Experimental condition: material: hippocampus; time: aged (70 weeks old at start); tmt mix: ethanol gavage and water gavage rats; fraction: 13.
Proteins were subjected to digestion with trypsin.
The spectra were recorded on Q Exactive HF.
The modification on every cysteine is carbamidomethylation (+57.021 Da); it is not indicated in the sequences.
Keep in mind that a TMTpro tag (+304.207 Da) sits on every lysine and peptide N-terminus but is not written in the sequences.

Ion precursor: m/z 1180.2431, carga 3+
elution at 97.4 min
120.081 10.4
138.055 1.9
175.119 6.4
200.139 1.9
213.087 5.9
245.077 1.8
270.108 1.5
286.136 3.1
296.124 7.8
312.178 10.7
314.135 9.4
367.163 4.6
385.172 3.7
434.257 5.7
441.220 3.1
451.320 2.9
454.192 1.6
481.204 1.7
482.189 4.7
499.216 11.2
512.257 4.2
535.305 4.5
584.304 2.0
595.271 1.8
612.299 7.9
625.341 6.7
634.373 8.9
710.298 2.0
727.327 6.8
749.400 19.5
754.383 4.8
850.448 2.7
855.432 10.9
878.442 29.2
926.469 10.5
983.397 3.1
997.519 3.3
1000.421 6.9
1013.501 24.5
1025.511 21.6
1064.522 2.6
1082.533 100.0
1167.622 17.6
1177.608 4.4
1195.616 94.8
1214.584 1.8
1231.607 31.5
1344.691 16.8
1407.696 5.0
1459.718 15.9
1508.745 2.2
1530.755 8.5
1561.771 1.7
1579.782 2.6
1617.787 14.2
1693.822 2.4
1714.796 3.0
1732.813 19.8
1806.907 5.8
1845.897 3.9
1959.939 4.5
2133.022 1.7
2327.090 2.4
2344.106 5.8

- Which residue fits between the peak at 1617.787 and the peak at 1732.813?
  gap=115.026; residue=aspartate (D); residue mass=115.027

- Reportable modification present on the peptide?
  Nope.

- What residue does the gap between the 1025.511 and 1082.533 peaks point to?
  With a residue mass of 57.021, glycine (G) matches the gap of 57.022.

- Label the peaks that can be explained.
  175.119 is y1 +R | 312.178 is y2 +H | 441.220 is y3 +E | 512.257 is y4 +A | 625.341 is y5 +L | 754.383 is y6 +E | 855.432 is y7 +T | 926.469 is y8 +A | 1013.501 is y9 +S | 1231.607 is y11 +FA | 1344.691 is y12 +L | 1459.718 is y13 +D | 1530.755 is y14 +A | 1617.787 is y15 +S | 1732.813 is y16 +D | 1845.897 is y17 +I | 1959.939 is y18 +N | 2344.106 is y22 | 434.257 is b1 +E | 535.305 is b2 +T | 634.373 is b3 +V | 749.400 is b4 +D | 878.442 is b5 +E | 1025.511 is b6 +F | 1082.533 is b7 +G | 1195.616 is b8 +L | 1407.696 is b10 +PD | 1508.745 is b11 +T | 1579.782 is b12 +A | 1693.822 is b13 +N | 1806.907 is b14 +I | 1214.584 is y11-NH3 | 1714.796 is y16-H2O | 2327.090 is y22-NH3 | 1064.522 is b7-H2O | 1177.608 is b8-H2O | 1561.771 is b12-H2O | 850.448 is a5 | 997.519 is a6 | 1167.622 is a8 | 213.087 is internal-PD | 245.077 is internal-DE | 296.124 is internal-PDT-H2O | 314.135 is internal-PDT | 385.172 is internal-PDTA | 499.216 is internal-PDTAN | 612.299 is internal-PDTANI | 120.081 is imm F

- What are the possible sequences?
  1) ETVDEFGLPDTANIDSADLFASATELAEHR - 0.99

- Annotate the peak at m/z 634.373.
  That peak, m/z 634.373, is b3: the first 3 residues (ETV), charge 1+.